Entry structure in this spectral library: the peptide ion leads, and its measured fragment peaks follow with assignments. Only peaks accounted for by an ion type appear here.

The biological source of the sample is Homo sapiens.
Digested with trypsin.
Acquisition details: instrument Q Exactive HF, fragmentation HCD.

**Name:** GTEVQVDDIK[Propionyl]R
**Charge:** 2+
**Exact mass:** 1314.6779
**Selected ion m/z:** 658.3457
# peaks
(101.0717,97) imm(Q) | (102.0556,236) imm(E) | (131.0821,109) a2 | (141.0662,416) b2-H2O | (159.0767,217) b2
(175.1193,525) y1 | (228.1350,150) VQ internal | (270.1089,802) b3-H2O | (288.1192,477) b3 | (359.2412,124) y2
(387.1884,161) b4 | (472.3247,308) y3 | (587.3525,314) y4 | (649.3379,139) prec-H2O 2+ | (702.3793,827) y5
(801.4475,1000) y6 | (911.5002,203) y7-H2O | (912.4827,396) y7-NH3 | (929.5071,916) y7 | (1028.5751,372) y8
(1157.6206,103) y9
Assignment confidence: 0.90

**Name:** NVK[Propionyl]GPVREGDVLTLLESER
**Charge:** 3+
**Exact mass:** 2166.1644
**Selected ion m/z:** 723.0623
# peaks
(175.1192,132) y1 | (186.1241,556) a2 | (187.1452,50) LT-CO internal | (214.1190,121) b2 | (215.1405,43) LT internal
(380.2296,49) b3-H2O | (381.2145,42) b3-NH3 | (391.1934,138) y3 | (398.2403,223) b3 | (520.2370,202) y4
(554.7938,77) b10 2+ | (604.3284,37) b11 2+ | (633.3210,349) y5 | (746.4064,256) y6 | (758.9055,41) y13 2+
(759.4010,45) y13 2+ isotope | (847.4529,472) y7 | (856.9663,184) y15 2+ | (876.4670,70) y16-H2O 2+ | (885.4752,965) y16 2+
(960.5374,181) y8 | (968.5358,49) y17-H2O 2+ | (977.5374,1000) y17 2+ | (1059.6067,131) y9 | (1108.5804,151) b10
(1207.6465,79) b11
Assignment confidence: 0.90

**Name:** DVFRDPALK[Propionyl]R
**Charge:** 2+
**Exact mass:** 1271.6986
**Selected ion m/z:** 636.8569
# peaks
(120.0814,153) imm(F) | (158.0932,73) y1-NH3 | (175.1198,454) y1 | (187.1084,166) a2 | (215.1030,93) b2
(342.2158,94) y2-NH3 | (518.2742,107) b4 | (521.2975,52) y8-NH3 2+ | (529.8112,48) y8 2+ | (579.3452,526) y9 2+
(627.8528,96) prec-H2O 2+ | (628.3477,155) prec-NH3 2+ | (633.3017,687) b5 | (640.4173,1000) y5 | (755.4467,106) y6
(801.3969,66) b7 | (886.4796,67) a8 | (894.5164,64) y7-NH3 | (914.4765,141) b8 | (1041.5786,84) y8-NH3
(1070.5975,44) a9 | (1098.6013,130) b9
Assignment confidence: 0.90